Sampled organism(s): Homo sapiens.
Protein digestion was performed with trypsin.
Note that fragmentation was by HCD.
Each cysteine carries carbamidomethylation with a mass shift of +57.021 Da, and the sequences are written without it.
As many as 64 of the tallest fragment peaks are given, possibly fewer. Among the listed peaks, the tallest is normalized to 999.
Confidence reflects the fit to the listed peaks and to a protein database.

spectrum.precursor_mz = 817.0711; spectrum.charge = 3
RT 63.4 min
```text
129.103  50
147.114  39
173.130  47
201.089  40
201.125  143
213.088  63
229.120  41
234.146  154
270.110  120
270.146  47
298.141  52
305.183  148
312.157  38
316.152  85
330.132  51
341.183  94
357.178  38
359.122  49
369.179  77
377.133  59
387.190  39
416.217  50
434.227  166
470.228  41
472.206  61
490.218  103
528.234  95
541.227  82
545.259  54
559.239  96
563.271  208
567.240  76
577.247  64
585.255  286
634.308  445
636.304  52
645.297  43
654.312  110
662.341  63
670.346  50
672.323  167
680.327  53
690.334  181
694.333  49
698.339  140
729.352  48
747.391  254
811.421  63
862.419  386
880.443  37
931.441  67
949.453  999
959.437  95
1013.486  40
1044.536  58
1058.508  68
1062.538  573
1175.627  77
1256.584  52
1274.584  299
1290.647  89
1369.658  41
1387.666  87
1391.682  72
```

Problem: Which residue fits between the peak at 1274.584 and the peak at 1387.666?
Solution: Spacing 113.082 -> leucine or isoleucine (L/I), residue mass 113.084.

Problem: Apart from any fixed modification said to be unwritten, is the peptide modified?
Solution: Negative.

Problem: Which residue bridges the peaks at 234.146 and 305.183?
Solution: For a gap of 71.037, the match is alanine (A), with residue mass 71.037.

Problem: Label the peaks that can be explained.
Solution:
147.11	y1
234.15	y2
305.18	y3
434.23	y4
563.27	y5
634.31	y6
747.39	y7
862.42	y8
949.45	y9
1062.54	y10
1175.63	y11
1290.65	y12
880.44	y17++
201.13	b2
490.22	b5
577.25	b6
690.33	b7
959.44	b10
1058.51	b11
1274.58	b13
1387.67	b14
129.10	y1-H2O
416.22	y4-H2O
545.26	y5-H2O
931.44	y9-H2O
1044.54	y10-H2O
270.15	b3-H2O
357.18	b4-H2O
472.21	b5-H2O
559.24	b6-H2O
672.32	b7-H2O
729.35	b8-H2O
1369.66	b14-H2O
173.13	a2
662.34	a7
201.09	internal AE
213.09	internal PD
229.12	internal DI
270.11	internal GPD
298.14	internal DSI-H2O
312.16	internal PDV
316.15	internal DSI
330.13	internal AEE
369.18	internal GPDV
377.13	internal SSSD
387.19	internal SDIA
528.23	internal PDVTD

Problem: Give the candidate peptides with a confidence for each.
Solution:
1) LSSSDSIGPDVTDILSDIAEEASK [0.99]